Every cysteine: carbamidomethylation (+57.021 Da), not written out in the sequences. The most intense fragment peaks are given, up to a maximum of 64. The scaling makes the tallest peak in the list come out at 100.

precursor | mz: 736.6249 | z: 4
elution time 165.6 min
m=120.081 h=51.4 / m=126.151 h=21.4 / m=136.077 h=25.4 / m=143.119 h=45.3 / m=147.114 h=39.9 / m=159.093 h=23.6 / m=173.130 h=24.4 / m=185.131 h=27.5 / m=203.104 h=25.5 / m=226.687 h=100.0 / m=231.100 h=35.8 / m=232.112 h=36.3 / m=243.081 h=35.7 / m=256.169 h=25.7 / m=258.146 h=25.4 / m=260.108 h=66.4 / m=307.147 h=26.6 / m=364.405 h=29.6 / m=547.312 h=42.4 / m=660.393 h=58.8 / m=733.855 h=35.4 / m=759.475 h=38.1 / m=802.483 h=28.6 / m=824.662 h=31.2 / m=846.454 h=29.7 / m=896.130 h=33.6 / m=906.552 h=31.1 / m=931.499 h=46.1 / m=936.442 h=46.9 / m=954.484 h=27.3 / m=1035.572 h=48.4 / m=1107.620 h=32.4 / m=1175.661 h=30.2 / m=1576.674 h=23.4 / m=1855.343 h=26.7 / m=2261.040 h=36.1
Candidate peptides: {"VCTELDNHLGINDKDLAEFVISLAEK": "90%"}
PTMs: only the fixed ones
Calculated mass: 2942.4695 Da
Mass error: +0.3 ppm
Share of listed intensity explained: 39%
Backbone bonds with an ion: 9 of 25
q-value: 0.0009
Source protein: ATP-dependent RNA helicase DHX8 (DHX8, Q14562)
Observed mass: 2942.470 Da
Order taken from the database: V1-C2, T3-L9, G10-I11, N12-A17, S22-E25
Peak identities:
m=120.081 h=51.4 "immonium F" / m=126.151 h=21.4 "unassigned" / m=136.077 h=25.4 "unassigned" / m=143.119 h=45.3 "unassigned" / m=147.114 h=39.9 "y1" / m=159.093 h=23.6 "unassigned" / m=173.130 h=24.4 "unassigned" / m=185.131 h=27.5 "unassigned" / m=203.104 h=25.5 "unassigned" / m=226.687 h=100.0 "unassigned" / m=231.100 h=35.8 "unassigned" / m=232.112 h=36.3 "a2" / m=243.081 h=35.7 "unassigned" / m=256.169 h=25.7 "unassigned" / m=258.146 h=25.4 "y2-H2O" / m=260.108 h=66.4 "b2" / m=307.147 h=26.6 "unassigned" / m=364.405 h=29.6 "unassigned" / m=547.312 h=42.4 "y5" / m=660.393 h=58.8 "y6" / m=733.855 h=35.4 "unassigned" / m=759.475 h=38.1 "y7" / m=802.483 h=28.6 "unassigned" / m=824.662 h=31.2 "unassigned" / m=846.454 h=29.7 "y15++" / m=896.130 h=33.6 "unassigned" / m=906.552 h=31.1 "y8" / m=931.499 h=46.1 "y17++" / m=936.442 h=46.9 "unassigned" / m=954.484 h=27.3 "unassigned" / m=1035.572 h=48.4 "y9" / m=1107.620 h=32.4 "unassigned" / m=1175.661 h=30.2 "unassigned" / m=1576.674 h=23.4 "unassigned" / m=1855.343 h=26.7 "unassigned" / m=2261.040 h=36.1 "unassigned"

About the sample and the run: This sample is of Homo sapiens origin. Experimental condition: strain: HEK293T; material: nuclear extract; extract: pull-down with biotinylated G4-containing core promoter DNA; treatment: vehicle (DMSO). Cleavage enzyme: trypsin. Instrument: Orbitrap Exploris 480 (fragmentation by HCD).